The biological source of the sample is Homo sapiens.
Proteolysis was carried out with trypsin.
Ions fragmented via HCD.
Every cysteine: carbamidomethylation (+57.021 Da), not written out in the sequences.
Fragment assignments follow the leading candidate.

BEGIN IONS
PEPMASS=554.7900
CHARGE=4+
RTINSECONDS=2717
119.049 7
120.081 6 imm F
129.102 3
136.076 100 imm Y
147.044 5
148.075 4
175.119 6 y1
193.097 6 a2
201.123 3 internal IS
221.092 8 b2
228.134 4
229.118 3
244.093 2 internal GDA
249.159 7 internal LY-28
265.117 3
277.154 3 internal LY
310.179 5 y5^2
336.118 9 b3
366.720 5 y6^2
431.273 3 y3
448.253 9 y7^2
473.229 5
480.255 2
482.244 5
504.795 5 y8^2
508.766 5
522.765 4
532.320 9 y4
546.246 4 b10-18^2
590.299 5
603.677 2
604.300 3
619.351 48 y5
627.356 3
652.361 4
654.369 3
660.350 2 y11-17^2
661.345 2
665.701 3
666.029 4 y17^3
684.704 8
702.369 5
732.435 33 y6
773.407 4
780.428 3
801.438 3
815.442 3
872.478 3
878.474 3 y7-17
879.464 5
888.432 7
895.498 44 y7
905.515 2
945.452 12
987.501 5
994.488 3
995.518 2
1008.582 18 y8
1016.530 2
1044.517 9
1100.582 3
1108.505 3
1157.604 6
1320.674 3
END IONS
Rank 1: YGDAFIRGNN(+0.98)VLYISTQKR
Estimated probability: 0.55
Also possible: YGDAFIRGN(+0.98)NVLYISTQKR (0.35); YGDAFIRGNNVLYISTQKR at M+1 (0.10)